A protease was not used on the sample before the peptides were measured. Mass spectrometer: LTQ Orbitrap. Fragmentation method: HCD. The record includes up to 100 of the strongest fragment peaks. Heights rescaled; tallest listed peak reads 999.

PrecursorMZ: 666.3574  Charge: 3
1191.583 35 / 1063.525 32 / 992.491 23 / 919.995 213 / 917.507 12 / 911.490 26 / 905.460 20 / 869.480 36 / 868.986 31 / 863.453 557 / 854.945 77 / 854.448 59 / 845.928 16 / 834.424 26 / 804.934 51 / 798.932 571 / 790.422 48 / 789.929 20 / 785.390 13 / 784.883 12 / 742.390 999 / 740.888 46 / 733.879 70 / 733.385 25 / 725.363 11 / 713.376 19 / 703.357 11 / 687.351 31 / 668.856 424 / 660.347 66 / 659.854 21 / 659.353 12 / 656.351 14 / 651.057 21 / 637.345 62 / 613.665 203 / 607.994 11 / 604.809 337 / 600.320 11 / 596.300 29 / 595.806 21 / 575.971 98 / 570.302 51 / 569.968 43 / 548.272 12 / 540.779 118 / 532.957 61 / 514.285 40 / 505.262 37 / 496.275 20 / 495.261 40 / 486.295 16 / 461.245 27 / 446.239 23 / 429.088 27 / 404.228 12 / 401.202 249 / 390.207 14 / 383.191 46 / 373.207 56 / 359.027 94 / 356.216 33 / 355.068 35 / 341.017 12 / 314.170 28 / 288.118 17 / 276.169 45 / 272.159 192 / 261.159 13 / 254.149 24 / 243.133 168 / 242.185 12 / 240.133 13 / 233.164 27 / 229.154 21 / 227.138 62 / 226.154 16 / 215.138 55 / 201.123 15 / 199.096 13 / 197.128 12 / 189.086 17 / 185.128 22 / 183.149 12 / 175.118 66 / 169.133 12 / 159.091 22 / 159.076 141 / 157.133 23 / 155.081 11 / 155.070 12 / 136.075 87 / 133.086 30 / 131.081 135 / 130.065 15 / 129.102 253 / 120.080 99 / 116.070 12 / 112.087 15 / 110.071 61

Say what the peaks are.
175.118 y1; 390.207 y3; 461.245 y4; 505.262 y9++; 540.779 y10++; 604.809 y11++; 668.856 y12++; 742.390 y13++; 798.932 y14++; 863.453 y15++; 575.971 y15+++; 919.995 y16++; 613.665 y16+++; 637.345 y17+++; 159.076 b2; 272.159 b3; 401.202 b4; 514.285 b5; 917.507 b8; 600.320 y5-NH3; 687.351 y6-NH3; 834.424 y7-NH3; 905.460 y8-NH3; 992.491 y9-NH3; 1063.525 y10-NH3; 1191.583 y11-NH3; 595.806 y11-H2O++; 596.300 y11-NH3++; 659.854 y12-H2O++; 733.385 y13-H2O++; 733.879 y13-NH3++; 789.929 y14-H2O++; 790.422 y14-NH3++; 854.448 y15-H2O++; 854.945 y15-NH3++; 911.490 y16-NH3++; 254.149 b3-H2O; 383.191 b4-H2O; 496.275 b5-H2O; 131.081 a2; 373.207 a4; 660.347 p-H2O+++; 157.133 AL-CO internal; 185.128 AL internal; 215.138 LE-CO internal; 233.164 IF-CO internal; 243.133 LE internal; 261.159 IF internal; 276.169 FK internal; 314.170 ALE internal; 356.216 LEI internal; 404.228 FKQ internal; 112.087 immonium R-NH3; 120.080 immonium F

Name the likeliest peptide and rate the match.
* SALEIFKQASAFSRASQR (high)